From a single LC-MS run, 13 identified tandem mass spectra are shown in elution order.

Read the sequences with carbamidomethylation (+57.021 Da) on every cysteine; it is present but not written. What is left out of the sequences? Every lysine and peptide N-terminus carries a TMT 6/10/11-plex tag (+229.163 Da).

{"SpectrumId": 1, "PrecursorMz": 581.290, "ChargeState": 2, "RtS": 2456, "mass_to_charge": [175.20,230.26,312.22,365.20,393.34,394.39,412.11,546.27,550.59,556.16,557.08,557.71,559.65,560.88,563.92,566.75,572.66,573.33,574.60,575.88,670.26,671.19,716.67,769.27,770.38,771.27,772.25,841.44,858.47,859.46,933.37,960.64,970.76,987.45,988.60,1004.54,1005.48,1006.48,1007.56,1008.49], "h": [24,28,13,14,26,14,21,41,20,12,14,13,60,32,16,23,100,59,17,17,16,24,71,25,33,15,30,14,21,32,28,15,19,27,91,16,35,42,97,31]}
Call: YYNTSER
Posterior probability: 0.98
Other contenders: none close
Modifications: only the fixed ones
Formula: C48[13C]4H77N12[15N]O17
Monoisotopic mass: 1160.5665 Da
Bond coverage: 5 of 6
Precursor neutral mass: 1160.565 Da
Residues the ladder does not order: T4-S5
What each peak is:
- precursor-H2O++, 572.66
- b6, 987.45
- b1, 393.34
- y6, 769.27
- y1, 175.20
- b5, 858.47
- b3, 670.26
- a1, 365.20
- b5-NH3, 841.44
- b2, 556.16

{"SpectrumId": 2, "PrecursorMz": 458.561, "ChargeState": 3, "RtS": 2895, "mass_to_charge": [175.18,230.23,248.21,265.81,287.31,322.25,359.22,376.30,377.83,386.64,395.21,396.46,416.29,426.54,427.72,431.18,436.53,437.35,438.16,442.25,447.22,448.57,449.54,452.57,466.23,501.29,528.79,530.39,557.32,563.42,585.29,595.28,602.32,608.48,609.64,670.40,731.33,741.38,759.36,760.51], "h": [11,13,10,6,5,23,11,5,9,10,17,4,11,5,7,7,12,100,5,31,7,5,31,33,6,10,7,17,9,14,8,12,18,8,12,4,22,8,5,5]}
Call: EQDELAHM(+15.99)R
Posterior probability: 0.99
Other contenders: none close
Modifications: oxidation on M8
Formula: C53[13C]4H93N16[15N]O20S
Monoisotopic mass: 1372.6608 Da
Bond coverage: 6 of 8
Precursor neutral mass: 1372.661 Da
Residues the ladder does not order: Q2-D3, H7-M8
What each peak is:
- precursor-H2O+++, 452.57
- b6-H2O++, 449.54
- y3-NH3, 442.25
- y2 or y5++, 322.25
- b4, 731.33
- b3, 602.32
- y4, 530.39
- y3++, 230.23
- y1, 175.18
- b1, 359.22
- y6++, 386.64
- y6-H2O++, 377.83
- b3-NH3, 585.29
- y4++, 265.81

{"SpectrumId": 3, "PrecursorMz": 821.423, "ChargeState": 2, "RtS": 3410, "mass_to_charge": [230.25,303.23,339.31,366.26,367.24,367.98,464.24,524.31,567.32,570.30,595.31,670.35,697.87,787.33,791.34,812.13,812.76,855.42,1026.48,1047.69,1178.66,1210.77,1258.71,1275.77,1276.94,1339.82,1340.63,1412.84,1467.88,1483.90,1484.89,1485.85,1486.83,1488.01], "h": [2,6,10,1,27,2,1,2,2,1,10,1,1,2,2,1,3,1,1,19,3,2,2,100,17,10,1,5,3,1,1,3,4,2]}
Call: HPMPYGNLAEQR
Posterior probability: 0.99
Other contenders: none close
Modifications: only the fixed ones
Formula: C69[13C]4H113N20[15N]O20S
Monoisotopic mass: 1640.8296 Da
Bond coverage: 7 of 11
Precursor neutral mass: 1640.831 Da
Residues the ladder does not order: P4-Y5, G6-A9
What each peak is:
- y11, 1275.77
- b1, 367.24
- y9, 1047.69
- y11 isotope, 1276.94
- b10, 1339.82
- b3, 595.31
- a1, 339.31
- y2, 303.23
- precursor-H2O++, 812.76
- b11, 1467.88
- y10, 1178.66
- a3, 567.32
- y7, 787.33
- b9, 1210.77
- b10 isotope, 1340.63

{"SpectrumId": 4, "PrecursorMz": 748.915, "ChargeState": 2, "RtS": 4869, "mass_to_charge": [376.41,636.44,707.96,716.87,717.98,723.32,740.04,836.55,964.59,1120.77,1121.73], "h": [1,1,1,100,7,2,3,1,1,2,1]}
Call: M(+15.99)GVQLSMEK
Posterior probability: 0.90
Other contenders: none close
Modifications: oxidation on M1
Formula: C58[13C]8H115N13[15N]2O19S2
Monoisotopic mass: 1495.8144 Da
Bond coverage: 2 of 8
Precursor neutral mass: 1495.815 Da
Residues the ladder does not order: M1-S6, M7-E8
What each peak is:
- precursor-H2O++, 740.04
- y1, 376.41
- y3, 636.44

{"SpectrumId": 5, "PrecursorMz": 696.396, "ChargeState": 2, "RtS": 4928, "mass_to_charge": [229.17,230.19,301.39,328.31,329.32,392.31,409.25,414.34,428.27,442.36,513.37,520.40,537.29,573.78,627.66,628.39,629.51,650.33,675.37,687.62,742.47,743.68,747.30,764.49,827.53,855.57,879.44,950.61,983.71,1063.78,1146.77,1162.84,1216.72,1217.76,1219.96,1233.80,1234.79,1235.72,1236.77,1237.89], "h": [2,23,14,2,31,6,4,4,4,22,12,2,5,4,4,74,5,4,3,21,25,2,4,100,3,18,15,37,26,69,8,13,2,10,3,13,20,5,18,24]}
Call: VIADNIQYAR
Posterior probability: 0.99
Other contenders: none close
Modifications: only the fixed ones
Formula: C59[13C]4H103N16[15N]O18
Monoisotopic mass: 1390.7772 Da
Bond coverage: 9 of 9
Precursor neutral mass: 1390.777 Da
Residues the ladder does not order: none
What each peak is:
- y6, 764.49
- b4, 628.39
- y9, 1063.78
- y8, 950.61
- b1, 329.32
- b7, 983.71
- b5, 742.47
- b2, 442.36
- precursor-H2O++, 687.62
- b6, 855.57
- y7, 879.44
- a1, 301.39
- b3, 513.37
- b9, 1217.76
- b8, 1146.77
- y3-NH3, 392.31
- b4 isotope, 629.51
- y4, 537.29
- a2, 414.34
- y6-NH3, 747.30
- y3, 409.25
- y5, 650.33
- a6, 827.53
- y4-NH3, 520.40
- y2-NH3, 229.17

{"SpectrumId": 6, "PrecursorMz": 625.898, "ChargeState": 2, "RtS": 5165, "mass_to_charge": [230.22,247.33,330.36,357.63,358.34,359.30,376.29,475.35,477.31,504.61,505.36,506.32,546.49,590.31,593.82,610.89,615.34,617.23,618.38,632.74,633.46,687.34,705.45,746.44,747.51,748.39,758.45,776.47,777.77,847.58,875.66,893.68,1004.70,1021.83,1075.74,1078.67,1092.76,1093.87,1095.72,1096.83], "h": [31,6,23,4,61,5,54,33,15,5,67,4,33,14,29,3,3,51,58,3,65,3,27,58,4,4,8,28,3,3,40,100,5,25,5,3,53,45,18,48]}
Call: QFISAVK
Posterior probability: 0.99
Other contenders: none close
Modifications: only the fixed ones
Formula: C53[13C]8H101N11[15N]2O14
Monoisotopic mass: 1249.7800 Da
Bond coverage: 6 of 6
Precursor neutral mass: 1249.781 Da
Residues the ladder does not order: none
What each peak is:
- y6, 893.68
- b2, 505.36
- y4, 633.46
- b1 or y1-H2O, 358.34
- b3, 618.38
- y5, 746.44
- y1, 376.29
- precursor-H2O++, 617.23
- b6, 875.66
- y3, 546.49
- y2, 475.35
- b5, 776.47
- b4, 705.45
- a1, 330.36
- a2, 477.31
- a3, 590.31
- b5-H2O, 758.45
- b2 isotope, 506.32
- y5 isotope, 747.51
- a6, 847.58
- b4-H2O, 687.34
- y4-H2O, 615.34

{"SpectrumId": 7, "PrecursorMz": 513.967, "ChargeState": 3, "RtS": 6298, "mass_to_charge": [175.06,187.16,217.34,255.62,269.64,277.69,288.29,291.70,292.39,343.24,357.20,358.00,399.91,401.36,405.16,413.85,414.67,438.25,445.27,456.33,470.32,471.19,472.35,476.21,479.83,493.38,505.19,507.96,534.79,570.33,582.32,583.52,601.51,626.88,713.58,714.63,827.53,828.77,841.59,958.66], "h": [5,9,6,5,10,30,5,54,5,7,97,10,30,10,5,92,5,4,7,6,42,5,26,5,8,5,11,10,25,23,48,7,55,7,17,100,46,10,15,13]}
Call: NTHMILEALIR
Posterior probability: 0.99
Other contenders: none close
Modifications: only the fixed ones
Formula: C65[13C]4H119N18[15N]O18S
Monoisotopic mass: 1538.8806 Da
Bond coverage: 10 of 10
Precursor neutral mass: 1538.879 Da
Residues the ladder does not order: none
What each peak is:
- y6, 714.63
- b5++, 413.85
- y5, 601.51
- b3++, 291.70
- b3, 582.32
- y7, 827.53
- b6++, 470.32
- y10+++, 399.91
- y4, 472.35
- b7++, 534.79
- b8++, 570.33
- b4, 713.58
- y8, 958.66
- y3, 401.36
- precursor-H2O+++, 507.96
- y8++, 479.83
- b2, 445.27
- b9++, 626.88
- y2, 288.29
- y1, 175.06

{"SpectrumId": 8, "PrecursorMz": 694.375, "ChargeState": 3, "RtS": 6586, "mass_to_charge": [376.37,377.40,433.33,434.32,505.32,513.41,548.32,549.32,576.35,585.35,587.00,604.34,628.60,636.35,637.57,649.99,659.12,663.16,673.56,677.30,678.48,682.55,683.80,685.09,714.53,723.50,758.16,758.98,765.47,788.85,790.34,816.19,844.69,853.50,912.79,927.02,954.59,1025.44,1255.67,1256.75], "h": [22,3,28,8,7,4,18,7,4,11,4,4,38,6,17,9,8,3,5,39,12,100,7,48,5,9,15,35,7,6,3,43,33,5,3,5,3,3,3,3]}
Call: QLNQLQNTFEMEK
Posterior probability: 0.99
Other contenders: none close
Modifications: only the fixed ones
Formula: C85[13C]8H151N21[15N]2O28S
Monoisotopic mass: 2080.1029 Da
Bond coverage: 7 of 12
Precursor neutral mass: 2080.103 Da
Residues the ladder does not order: Q1-Q4, N7-F9
What each peak is:
- y9++, 685.09
- y8++, 628.60
- b12-H2O++, 844.69
- y1, 376.37
- b3 or b8++, 585.35
- b9-H2O++, 649.99
- b10++, 723.50
- b9++, 659.12
- y4, 765.47
- y2, 505.32
- y3, 636.35
- b11++, 788.85
- b10-H2O++, 714.53
- b8-H2O++, 576.35
- y1 isotope, 377.40
- b6, 954.59
- y8, 1255.67

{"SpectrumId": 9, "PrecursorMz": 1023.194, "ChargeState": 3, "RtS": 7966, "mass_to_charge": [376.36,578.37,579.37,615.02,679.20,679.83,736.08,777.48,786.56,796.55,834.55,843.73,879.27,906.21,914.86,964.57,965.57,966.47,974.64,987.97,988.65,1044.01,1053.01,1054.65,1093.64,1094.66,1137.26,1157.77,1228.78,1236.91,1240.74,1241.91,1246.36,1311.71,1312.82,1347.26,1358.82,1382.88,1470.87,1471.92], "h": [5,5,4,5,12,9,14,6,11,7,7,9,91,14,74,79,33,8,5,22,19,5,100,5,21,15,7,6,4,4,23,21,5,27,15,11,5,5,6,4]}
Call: AYHEQLSVAEITNAAFEPASMMAK
Posterior probability: 0.99
Other contenders: none close
Modifications: only the fixed ones
Formula: C130[13C]8H217N31[15N]2O41S2
Monoisotopic mass: 3066.5560 Da
Bond coverage: 13 of 23
Precursor neutral mass: 3066.560 Da
Residues the ladder does not order: A1-V8, P18-A19, S20-M21, M22-A23
What each peak is:
- b17++, 1053.01
- b14++, 879.27
- y7, 964.57
- b15++, 914.86
- y7 isotope, 965.57
- y10, 1311.71
- y9, 1240.74
- b16++, 987.97
- y8, 1093.64
- y9 isotope, 1241.91
- y8 isotope, 1094.66
- y10 isotope, 1312.82
- b11++, 736.08
- b12++, 786.56
- b13++, 843.73
- b10++, 679.83
- b13-H2O++, 834.55
- y5, 796.55
- b12-H2O++, 777.48
- b11, 1470.87
- b8, 1157.77
- y3, 578.37
- y1, 376.36
- b9++, 615.02
- y11, 1382.88
- b21-H2O++, 1236.91
- b9, 1228.78
- b11 isotope, 1471.92

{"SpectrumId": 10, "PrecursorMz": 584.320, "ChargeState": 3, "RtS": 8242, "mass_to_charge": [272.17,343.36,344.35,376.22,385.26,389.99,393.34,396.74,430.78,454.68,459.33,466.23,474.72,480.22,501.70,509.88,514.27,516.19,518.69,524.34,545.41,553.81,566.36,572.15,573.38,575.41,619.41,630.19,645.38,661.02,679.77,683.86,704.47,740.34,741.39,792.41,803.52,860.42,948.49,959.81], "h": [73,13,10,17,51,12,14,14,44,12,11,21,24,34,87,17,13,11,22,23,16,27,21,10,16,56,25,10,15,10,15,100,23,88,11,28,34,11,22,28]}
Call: IPYTVGVM(+15.99)MELPR
Posterior probability: 0.90
Other contenders: IPYTVGVMM(+15.99)ELPR, probability 0.05
Modifications: oxidation on M8
Formula: C76[13C]4H132N17[15N]O21S2
Monoisotopic mass: 1749.9360 Da
Bond coverage: 9 of 12
Precursor neutral mass: 1749.938 Da
Residues the ladder does not order: P2-T4, P12-R13
What each peak is for the leading candidate:
- b10++, 683.86
- b11++, 740.34
- y2, 272.17
- a3, 575.41
- y3, 385.26
- b6++, 430.78
- b7++, 480.22
- b5, 803.52
- y6, 792.41
- b8++, 553.81
- b9++, 619.41
- y8++, 474.72
- b4, 704.47
- y9++, 524.34
- y8, 948.49
- y5, 645.38
- y6++, 396.74
- y4, 514.27
- b1, 343.36
- b6, 860.42

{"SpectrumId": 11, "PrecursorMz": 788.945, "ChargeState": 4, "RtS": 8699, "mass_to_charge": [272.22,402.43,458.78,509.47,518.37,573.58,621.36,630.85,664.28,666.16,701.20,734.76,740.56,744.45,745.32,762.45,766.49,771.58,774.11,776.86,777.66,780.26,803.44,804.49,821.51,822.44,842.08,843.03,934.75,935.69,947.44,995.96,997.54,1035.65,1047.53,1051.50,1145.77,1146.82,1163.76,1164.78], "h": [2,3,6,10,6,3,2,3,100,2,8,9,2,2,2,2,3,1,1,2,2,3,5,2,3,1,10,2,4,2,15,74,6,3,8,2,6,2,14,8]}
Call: DIYISLTQPPLPAIPFHFRPDEK
Posterior probability: 0.90
Other contenders: none close
Modifications: only the fixed ones
Formula: C144[13C]8H232N32[15N]2O38
Monoisotopic mass: 3151.7476 Da
Bond coverage: 7 of 22
Precursor neutral mass: 3151.751 Da
Residues the ladder does not order: D1-Y3, I4-S5, P10-L11, P12-K23
What each peak is:
- y15+++, 664.28
- y15++, 995.96
- y14++, 947.44
- b8, 1163.76
- y12++, 842.08
- b4 or y17-H2O+++, 734.76
- b8 isotope, 1164.78
- b8-H2O, 1145.77
- b5-H2O, 803.44
- b6, 934.75
- b5, 821.51
- b7, 1035.65
- b3, 621.36
- b6 isotope, 935.69
- b5-H2O isotope, 804.49
- b5 isotope, 822.44

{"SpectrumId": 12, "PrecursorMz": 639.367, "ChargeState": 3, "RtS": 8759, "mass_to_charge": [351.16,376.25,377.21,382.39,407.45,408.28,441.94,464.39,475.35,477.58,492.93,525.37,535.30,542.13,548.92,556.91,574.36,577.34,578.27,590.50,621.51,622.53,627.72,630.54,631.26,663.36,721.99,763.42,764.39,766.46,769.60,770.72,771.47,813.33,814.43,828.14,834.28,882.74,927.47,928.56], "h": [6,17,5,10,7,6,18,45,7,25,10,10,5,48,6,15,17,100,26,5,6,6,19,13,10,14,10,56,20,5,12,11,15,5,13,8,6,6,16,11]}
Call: VPVPFLAEAPGAYLSR
Posterior probability: 0.90
Other contenders: none close
Modifications: only the fixed ones
Formula: C88[13C]4H143N20[15N]O23
Monoisotopic mass: 1915.0770 Da
Bond coverage: 8 of 15
Precursor neutral mass: 1915.079 Da
Residues the ladder does not order: V1-V3, A7-E8, P10-Y13, S15-R16
What each peak is:
- b9++, 577.34
- y7, 763.42
- b8++, 542.13
- y7 isotope, 764.39
- y11++, 574.36
- b13++, 771.47
- b5, 769.60
- y7++, 382.39
- b3, 525.37
- b14++, 828.14
- b6, 882.74
- y8, 834.28
- b4, 622.53

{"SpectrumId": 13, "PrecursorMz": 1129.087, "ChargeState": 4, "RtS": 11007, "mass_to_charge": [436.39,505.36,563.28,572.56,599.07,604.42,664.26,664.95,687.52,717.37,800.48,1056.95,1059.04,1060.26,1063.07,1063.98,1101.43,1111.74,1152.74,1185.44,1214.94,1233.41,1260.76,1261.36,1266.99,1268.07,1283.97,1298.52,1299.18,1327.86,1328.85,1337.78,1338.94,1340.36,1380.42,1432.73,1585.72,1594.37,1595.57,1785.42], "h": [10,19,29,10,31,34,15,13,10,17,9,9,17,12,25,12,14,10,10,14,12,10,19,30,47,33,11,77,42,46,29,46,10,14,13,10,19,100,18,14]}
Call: TVQELAANSAIPIINALDDFAHPCQM(+15.99)LCDLQTIVEK
Posterior probability: 0.90
Other contenders: none close
Modifications: oxidation on M26
Formula: C191[13C]8H324N48[15N]2O62S3
Monoisotopic mass: 4512.3108 Da
Bond coverage: 9 of 35
Precursor neutral mass: 4512.319 Da
Residues the ladder does not order: T1-E4, A7-S9, A10-I11, P12-A21, H22-T32, E35-K36
What each peak is:
- b11, 1327.86
- y3, 604.42
- b11 isotope, 1328.85
- y25+++, 1063.07
- y2, 505.36
- y4, 717.37
- y15++, 1059.04
- y30+++ or b10, 1214.94
- b4, 687.52
- b9++, 572.56
- b6++, 436.39
- b5, 800.48

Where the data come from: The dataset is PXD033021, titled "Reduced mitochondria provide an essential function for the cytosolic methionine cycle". Sample origin: Paratrimastix pyriformis. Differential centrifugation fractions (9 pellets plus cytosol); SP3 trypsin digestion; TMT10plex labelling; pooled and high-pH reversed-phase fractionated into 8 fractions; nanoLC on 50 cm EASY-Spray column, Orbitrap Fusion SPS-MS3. The sample: material: cells; tmt channels: differential centrifugation subcellular fractions (LOPIT). enzyme=trypsin. Measured on Orbitrap Fusion (CID). Fragment tolerance: 0.5 m/z.